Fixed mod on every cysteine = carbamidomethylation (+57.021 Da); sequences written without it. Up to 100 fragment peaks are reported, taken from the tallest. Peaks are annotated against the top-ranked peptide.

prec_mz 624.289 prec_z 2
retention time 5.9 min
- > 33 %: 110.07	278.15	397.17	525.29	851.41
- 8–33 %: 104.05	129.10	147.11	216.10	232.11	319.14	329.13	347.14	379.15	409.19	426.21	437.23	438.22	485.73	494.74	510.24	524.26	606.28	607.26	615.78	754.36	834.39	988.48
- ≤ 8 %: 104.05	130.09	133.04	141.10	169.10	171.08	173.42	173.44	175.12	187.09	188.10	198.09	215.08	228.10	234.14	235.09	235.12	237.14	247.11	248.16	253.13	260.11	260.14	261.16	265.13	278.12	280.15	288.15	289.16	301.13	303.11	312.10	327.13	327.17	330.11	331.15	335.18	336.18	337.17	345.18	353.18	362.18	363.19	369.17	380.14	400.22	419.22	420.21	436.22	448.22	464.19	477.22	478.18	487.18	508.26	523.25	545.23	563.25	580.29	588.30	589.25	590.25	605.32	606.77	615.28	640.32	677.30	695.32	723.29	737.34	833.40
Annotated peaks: H immonium = 110.07; a1 = 133.04; y1 = 175.12; a2 = 232.11; HP internal = 235.12; VH internal = 237.14; b2 = 260.11; y2 = 289.16; PND internal = 327.13; a3 = 369.17; b3-H2O = 379.15; b3 = 397.17; y7++ = 426.21; HPND internal = 464.19; y8-H2O++ = 485.73; y8++ = 494.74; y4-NH3 = 508.26; y4 = 525.29; b5-H2O = 590.25; precursor-H2O++ = 615.28; precursor-NH3++ = 615.78; y5 = 640.32; PNDHVN internal = 677.30; b6 = 723.29; y6-NH3 = 737.34; y6 = 754.36; y7-H2O = 833.40; y7-NH3 = 834.39; y7 = 851.41; y8 = 988.48
Candidates, best first:
1) CVHPNDHVNR [secure]
PTMs: only the fixed ones
Formula: C50H78N20O16S
Share of listed intensity explained: 48%
Backbone bonds with an ion: 7 of 9
Observed mass: 1246.563 Da
Order taken from the database: C1-V2, H7-V8

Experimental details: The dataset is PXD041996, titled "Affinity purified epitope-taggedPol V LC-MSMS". Sample from Arabidopsis thaliana. Anti-FLAG affinity purification of Pol V from T87 cells, anion exchange, filter-aided urea/IAA processing, trypsin digestion; C18 nanoLC 60 min gradient, Q Exactive data-dependent top 10 HCD. Sample details: strain: T87 cell line; material: cultured cells; genotype: stably expressing 3xFLAG-10xHis-NRPE1 and GFP; extract: anti-FLAG affinity purified Pol V complex; medium: JPL3 medium. Protease for the digest: trypsin. Precursors were fragmented using HCD; instrument: Q Exactive.